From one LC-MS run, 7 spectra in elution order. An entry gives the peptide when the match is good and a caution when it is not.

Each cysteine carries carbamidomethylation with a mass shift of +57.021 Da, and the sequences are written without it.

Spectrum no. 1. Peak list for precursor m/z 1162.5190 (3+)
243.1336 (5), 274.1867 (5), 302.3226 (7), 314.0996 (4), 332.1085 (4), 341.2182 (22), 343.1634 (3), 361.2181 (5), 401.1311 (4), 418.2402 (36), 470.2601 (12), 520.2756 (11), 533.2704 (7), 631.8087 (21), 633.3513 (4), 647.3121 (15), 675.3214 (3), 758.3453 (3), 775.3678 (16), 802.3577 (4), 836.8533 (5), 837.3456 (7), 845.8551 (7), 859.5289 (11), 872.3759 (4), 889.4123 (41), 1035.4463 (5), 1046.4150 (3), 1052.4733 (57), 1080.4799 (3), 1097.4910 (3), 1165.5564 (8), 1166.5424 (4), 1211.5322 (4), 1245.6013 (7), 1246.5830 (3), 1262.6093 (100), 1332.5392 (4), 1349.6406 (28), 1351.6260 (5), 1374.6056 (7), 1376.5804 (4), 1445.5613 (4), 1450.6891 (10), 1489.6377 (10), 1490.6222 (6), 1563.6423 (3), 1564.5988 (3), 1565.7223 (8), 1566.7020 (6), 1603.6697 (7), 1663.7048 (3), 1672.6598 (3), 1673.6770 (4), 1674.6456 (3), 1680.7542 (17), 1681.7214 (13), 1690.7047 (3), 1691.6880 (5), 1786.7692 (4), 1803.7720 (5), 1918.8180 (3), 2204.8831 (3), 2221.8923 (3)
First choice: NLLEMNSASHNYDNSIDDTSPIYNQNDGSVR isolated at M+2
ID confidence: near certain
Lower-ranked matches: n/a
Explained peaks: 274.19 y2, 361.22 y3, 418.24 y4, 533.27 y5, 647.31 y6, 775.37 y7, 889.41 y8, 1052.47 y9, 1165.56 y10, 1262.61 y11, 631.81 y11++, 1349.64 y12, 675.32 y12++, 1450.69 y13, 1565.72 y14, 1680.75 y15, 341.22 b3, 470.26 b4, 1097.49 b10, 1211.53 b11, 1374.61 b12, 1489.64 b13, 1603.67 b14, 1690.70 b15, 845.86 b15++, 1803.77 b16, 1918.82 b17, 758.35 y7-NH3, 872.38 y8-NH3, 1035.45 y9-NH3, 1663.70 y15-NH3, 1376.58 y25-NH3++, 1563.64 y28-NH3++, 1080.48 b10-NH3, 1673.68 b15-NH3, 836.85 b15-H2O++, 837.35 b15-NH3++, 1786.77 b16-NH3, 2204.88 b20-NH3, 243.13 int(LE), 314.10 int(DDT-H2O), 332.11 int(DDT)

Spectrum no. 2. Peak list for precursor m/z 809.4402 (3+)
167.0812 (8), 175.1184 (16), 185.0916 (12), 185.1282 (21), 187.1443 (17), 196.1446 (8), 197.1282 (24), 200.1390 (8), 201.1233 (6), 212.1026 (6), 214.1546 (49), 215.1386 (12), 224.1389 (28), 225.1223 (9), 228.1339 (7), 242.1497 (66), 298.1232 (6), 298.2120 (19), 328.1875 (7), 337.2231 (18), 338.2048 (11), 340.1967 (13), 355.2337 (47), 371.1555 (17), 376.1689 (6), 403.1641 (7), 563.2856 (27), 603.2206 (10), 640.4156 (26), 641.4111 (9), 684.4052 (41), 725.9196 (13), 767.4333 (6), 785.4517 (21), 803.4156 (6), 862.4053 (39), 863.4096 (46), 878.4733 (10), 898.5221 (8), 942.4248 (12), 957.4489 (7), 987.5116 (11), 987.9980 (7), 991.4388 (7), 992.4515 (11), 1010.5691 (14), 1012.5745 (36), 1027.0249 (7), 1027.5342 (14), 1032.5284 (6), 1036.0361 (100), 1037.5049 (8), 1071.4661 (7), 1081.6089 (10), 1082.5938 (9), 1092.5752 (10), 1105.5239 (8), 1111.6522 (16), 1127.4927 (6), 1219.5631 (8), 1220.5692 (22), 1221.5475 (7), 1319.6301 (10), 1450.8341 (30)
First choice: QLIPSMSSMPNKVNLTPIEVAR isolated at M+1
ID confidence: very likely
Lower-ranked matches: n/a
Explained peaks: 175.12 y1, 684.41 y6, 785.45 y7, 1012.57 y9, 1111.65 y10, 1450.83 y13, 725.92 y13++, 878.47 y16++, 987.51 y18++, 1036.04 y19++, 1092.58 y20++, 242.15 b2, 355.23 b3, 767.43 y7-H2O, 1027.02 y19-H2O++, 1027.53 y19-NH3++, 224.14 b2-H2O, 225.12 b2-NH3, 337.22 b3-H2O, 338.20 b3-NH3, 957.45 b9-H2O, 1032.53 b19-NH3++, 214.15 a2, 803.42 prec-NH3+++, 167.08 int(PS-H2O), 185.09 int(PS), 187.14 int(LT-CO), 197.13 int(LT-H2O), 200.14 int(NL-CO), 212.10 int(PN), 215.14 int(LT), 228.13 int(NL), 340.20 int(PNK), 403.16 int(PSMS)

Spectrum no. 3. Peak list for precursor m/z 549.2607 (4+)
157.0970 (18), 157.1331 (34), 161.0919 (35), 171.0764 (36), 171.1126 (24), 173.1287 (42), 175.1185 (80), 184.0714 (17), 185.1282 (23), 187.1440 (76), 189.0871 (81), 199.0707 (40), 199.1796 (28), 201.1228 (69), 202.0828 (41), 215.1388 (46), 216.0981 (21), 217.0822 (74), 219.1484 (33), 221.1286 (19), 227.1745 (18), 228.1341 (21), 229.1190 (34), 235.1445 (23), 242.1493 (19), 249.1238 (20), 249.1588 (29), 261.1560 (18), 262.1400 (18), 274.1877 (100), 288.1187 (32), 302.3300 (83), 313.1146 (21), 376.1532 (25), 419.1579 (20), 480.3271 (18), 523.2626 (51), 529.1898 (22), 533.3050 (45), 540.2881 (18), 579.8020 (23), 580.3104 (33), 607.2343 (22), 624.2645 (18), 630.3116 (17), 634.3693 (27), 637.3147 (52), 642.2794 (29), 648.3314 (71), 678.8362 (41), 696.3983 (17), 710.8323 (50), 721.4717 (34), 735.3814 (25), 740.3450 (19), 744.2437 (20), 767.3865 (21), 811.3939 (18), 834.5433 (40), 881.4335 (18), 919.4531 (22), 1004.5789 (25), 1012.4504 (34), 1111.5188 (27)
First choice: GGSEESLLM[+15.9949]DLFSDRHEVR isolated at M+1
ID confidence: near certain
Lower-ranked matches: n/a
Explained peaks: 175.12 y1, 274.19 y2, 540.29 y4, 696.40 y5, 523.26 y8++, 579.80 y9++, 637.31 y10++, 710.83 y11++, 767.39 y12++, 202.08 b3, 262.14 y4-NH3++, 881.43 y7-NH3, 678.84 y11-CH4SO++, 735.38 y12-CH4SO++, 184.07 b3-H2O, 313.11 b4-H2O, 529.19 b6-H2O, 642.28 b7-H2O, 376.15 int(LM[+15.9949]D)

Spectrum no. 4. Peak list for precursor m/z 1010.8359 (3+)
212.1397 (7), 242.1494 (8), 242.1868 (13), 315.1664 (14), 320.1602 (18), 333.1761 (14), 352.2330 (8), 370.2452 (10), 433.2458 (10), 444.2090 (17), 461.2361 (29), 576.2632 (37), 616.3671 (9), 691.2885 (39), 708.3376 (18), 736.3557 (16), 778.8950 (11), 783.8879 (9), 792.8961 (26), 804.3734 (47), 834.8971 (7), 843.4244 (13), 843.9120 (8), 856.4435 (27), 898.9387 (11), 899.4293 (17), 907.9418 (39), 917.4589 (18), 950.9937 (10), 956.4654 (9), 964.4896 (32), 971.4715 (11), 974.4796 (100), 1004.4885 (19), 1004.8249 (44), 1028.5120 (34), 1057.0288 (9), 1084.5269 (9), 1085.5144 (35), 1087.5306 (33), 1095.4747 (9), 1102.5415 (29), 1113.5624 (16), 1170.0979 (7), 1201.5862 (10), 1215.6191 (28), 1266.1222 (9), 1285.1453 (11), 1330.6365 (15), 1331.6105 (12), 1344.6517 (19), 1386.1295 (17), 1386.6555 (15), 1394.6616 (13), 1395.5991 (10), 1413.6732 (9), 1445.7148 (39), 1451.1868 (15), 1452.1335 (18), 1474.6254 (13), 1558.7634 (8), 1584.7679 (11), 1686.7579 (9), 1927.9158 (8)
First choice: KLQEELDDRENTITELQGLLDDQEGK isolated at M+1
ID confidence: near certain
Lower-ranked matches: n/a
Explained peaks: 333.18 y3, 461.24 y4, 576.26 y5, 691.29 y6, 804.37 y7, 917.46 y8, 974.48 y9, 1102.54 y10, 1215.62 y11, 1344.65 y12, 1445.71 y13, 1087.53 y19++, 1201.59 y21++, 1266.12 y22++, 1330.64 y23++, 1394.66 y24++, 1451.19 y25++, 242.19 b2, 370.25 b3, 856.44 b7, 971.47 b8, 736.36 b12++, 1584.77 b13, 792.90 b13++, 843.42 b14++, 907.94 b15++, 964.49 b16++, 1028.51 b17++, 1057.03 b18++, 1113.56 b19++, 1170.10 b20++, 1285.15 b22++, 1413.67 b24++, 315.17 y3-H2O, 444.21 y4-NH3, 956.47 y9-H2O, 1084.53 y10-H2O, 1085.51 y10-NH3, 1386.13 y24-NH3++, 352.23 b3-H2O, 783.89 b13-H2O++, 834.90 b14-NH3++, 898.94 b15-H2O++, 1004.49 prec-H2O+++, 1004.82 prec-NH3+++, 242.15 int(LQ)

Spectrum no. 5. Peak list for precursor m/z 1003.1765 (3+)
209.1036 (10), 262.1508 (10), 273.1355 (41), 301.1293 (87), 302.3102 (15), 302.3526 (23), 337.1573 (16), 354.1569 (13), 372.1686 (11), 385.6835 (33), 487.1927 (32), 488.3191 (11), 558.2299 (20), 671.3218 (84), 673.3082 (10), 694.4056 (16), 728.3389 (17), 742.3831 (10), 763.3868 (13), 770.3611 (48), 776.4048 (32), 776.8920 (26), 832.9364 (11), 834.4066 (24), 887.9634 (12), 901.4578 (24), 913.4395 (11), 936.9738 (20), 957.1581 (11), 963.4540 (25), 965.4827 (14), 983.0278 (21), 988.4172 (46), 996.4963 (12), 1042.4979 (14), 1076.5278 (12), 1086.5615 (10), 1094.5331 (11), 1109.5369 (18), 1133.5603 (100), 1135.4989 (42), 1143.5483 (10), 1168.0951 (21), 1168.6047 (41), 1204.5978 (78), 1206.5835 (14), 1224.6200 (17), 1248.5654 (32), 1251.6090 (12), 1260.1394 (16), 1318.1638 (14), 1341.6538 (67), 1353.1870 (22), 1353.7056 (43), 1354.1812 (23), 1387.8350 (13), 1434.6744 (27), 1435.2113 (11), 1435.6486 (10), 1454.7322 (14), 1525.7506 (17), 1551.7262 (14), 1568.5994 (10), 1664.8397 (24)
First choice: HYADALGGKEPIVEAIHAGLECGEIISR isolated at M+2
ID confidence: near certain
Lower-ranked matches: n/a
Explained peaks: 262.15 y2, 488.32 y4, 834.41 y7, 963.45 y8, 1076.53 y9, 1133.56 y10, 1204.60 y11, 1341.65 y12, 1454.73 y13, 1525.75 y14, 763.39 y14++, 1168.10 y22++, 1353.19 y26++, 301.13 b2, 372.17 b3, 487.19 b4, 558.23 b5, 671.32 b6, 728.34 b7, 913.44 b9, 1042.50 b10, 776.40 b15++, 1664.84 b16, 832.94 b16++, 901.46 b17++, 936.97 b18++, 965.48 b19++, 1086.56 b21++, 354.16 b3-H2O, 273.14 a2, 996.50 prec-H2O+++, 209.10 int(HA), 1168.60 y22++ isotope

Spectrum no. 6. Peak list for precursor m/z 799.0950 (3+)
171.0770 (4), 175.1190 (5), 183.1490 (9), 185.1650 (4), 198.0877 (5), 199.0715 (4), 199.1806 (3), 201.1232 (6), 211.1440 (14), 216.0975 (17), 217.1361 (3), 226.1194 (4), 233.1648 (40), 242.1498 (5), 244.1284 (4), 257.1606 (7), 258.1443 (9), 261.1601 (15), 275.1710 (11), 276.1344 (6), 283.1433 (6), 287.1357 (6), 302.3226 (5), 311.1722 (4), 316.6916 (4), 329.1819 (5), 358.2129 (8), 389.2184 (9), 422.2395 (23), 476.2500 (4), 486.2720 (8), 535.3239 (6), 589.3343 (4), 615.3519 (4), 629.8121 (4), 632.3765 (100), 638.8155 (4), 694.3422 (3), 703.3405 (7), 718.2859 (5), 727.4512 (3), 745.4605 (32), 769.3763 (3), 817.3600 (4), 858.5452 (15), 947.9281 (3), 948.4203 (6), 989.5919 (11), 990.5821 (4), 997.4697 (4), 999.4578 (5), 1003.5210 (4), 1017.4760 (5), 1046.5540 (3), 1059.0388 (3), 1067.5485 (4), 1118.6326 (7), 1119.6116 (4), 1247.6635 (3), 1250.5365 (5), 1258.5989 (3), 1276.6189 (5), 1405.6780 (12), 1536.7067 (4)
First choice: FLQSLVDKDTEEMLLPLFQK isolated at M+1
ID confidence: near certain
Lower-ranked matches: n/a
Explained peaks: 275.17 y2, 422.24 y3, 535.32 y4, 632.38 y5, 316.69 y5++, 745.46 y6, 858.55 y7, 989.59 y8, 1118.63 y9, 1247.66 y10, 1003.52 y17++, 1067.55 y18++, 261.16 b2, 389.22 b3, 476.25 b4, 589.33 b5, 1046.55 b9, 638.82 b11++, 1405.68 b12, 703.34 b12++, 1536.71 b13, 257.16 y2-H2O, 258.14 y2-NH3, 615.35 y5-NH3, 1059.04 y18-NH3++, 629.81 b11-H2O++, 694.34 b12-H2O++, 233.16 a2, 183.15 int(LP-CO), 198.09 int(QS-H2O), 201.12 int(SL), 211.14 int(LP), 216.10 int(QS), 242.15 int(LQ), 244.13 int(DK), 276.13 int(FQ), 311.17 int(LQS-H2O), 329.18 int(LQS), 358.21 int(MLL), 486.27 int(PLFQ)

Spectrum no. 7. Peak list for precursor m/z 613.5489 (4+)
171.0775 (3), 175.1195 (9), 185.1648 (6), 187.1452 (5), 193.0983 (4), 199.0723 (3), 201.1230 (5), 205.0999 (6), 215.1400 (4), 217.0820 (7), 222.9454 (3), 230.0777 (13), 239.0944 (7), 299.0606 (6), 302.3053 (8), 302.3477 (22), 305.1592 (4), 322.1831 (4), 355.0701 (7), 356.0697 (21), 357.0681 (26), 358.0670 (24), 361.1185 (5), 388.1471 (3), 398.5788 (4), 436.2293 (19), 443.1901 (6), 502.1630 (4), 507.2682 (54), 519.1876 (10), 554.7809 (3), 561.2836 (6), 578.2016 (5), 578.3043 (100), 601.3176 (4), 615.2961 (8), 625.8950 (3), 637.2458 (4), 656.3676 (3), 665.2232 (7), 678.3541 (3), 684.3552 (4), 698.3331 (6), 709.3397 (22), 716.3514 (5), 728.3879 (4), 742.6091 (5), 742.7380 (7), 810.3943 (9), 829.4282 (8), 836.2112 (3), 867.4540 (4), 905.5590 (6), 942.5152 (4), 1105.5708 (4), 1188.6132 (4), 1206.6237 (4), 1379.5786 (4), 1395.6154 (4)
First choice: SADNM[+15.9949]YLTIKEEIDTMAANFR isolated at M+2
ID confidence: toss-up
Lower-ranked matches: SADNMYLTIKEEIDTM[+15.9949]AANFR isolated at M+2 - long shot
Explained peaks, taking the likeliest candidate: 175.12 y1, 322.18 y2, 436.23 y3, 507.27 y4, 578.30 y5, 709.34 y6, 810.39 y7, 388.15 b4, 305.16 y2-NH3, 561.28 y5-NH3, 867.45 y15-H2O++, 187.15 int(LT-CO), 199.07 int(DT-H2O), 215.14 int(LT), 217.08 int(DT), 230.08 int(DN)

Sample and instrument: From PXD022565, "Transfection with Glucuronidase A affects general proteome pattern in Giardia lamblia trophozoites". The origin of the sample is Giardia duodenalis assemblage B. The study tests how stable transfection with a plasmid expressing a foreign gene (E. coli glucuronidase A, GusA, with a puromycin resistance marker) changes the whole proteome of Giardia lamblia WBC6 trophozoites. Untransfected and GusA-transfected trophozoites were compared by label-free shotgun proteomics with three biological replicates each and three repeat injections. Conditions of this sample: strain: WBC6; material: trophozoites; genotype: wild type (untransfected); medium: modified TYI-S-33. The peptides come from proteins digested with trypsin. Measured on Q Exactive HF (HCD).